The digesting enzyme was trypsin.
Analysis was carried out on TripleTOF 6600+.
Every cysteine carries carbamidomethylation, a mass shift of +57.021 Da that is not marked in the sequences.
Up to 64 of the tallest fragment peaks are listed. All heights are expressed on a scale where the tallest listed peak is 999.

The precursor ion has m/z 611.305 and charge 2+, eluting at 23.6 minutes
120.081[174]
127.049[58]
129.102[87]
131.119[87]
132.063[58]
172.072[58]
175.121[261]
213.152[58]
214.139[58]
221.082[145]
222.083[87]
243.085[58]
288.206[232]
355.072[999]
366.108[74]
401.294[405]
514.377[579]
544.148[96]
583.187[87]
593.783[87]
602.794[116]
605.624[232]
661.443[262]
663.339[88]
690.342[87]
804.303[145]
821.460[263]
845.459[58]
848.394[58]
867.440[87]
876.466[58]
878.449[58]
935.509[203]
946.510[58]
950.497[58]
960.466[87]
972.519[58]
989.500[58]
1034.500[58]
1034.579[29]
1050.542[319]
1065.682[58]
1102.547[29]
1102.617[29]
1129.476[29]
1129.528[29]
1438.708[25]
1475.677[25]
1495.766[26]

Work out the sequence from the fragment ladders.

The precursor ion at m/z 611.305 carries charge 2+, so its neutral mass is 1220.595 Da.

In the y series, reading runs from the C-terminus and begins at water plus a proton (19.018):
y1 175.121: +156.103 = R
y2 288.206: +113.085 = L/I
y3 401.294: +113.088 = L/I
y4 514.377: +113.083 = L/I
y5 661.443: +147.066 = F
y6 821.460: +160.017 = C(+57.02)
y7 935.509: +114.049 = N
y8 1050.542: +115.033 = D
From the final y ion to the full peptide (MH+): 171.06 = a mass that would fit G + N

So far the sequence reads {171.06}DNCFLLLR, with masses in place of the unread parts. Any L could be I.

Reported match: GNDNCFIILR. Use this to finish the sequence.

171.06 = GN (calculated 171.064)
The whole peptide comes to 1220.597 Da, against 1220.595 measured.

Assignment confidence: 0.99
Fragment ions: 120.081 imm. F | 172.072 b2 | 175.121 y1 | 288.206 y2 | 401.294 y3 | 514.377 y4 | 544.148 b5-NH3 | 602.794 parent-NH3(2+) | 661.443 y5 | 804.303 b7-NH3 | 821.460 y6 | 935.509 y7 | 1050.542 y8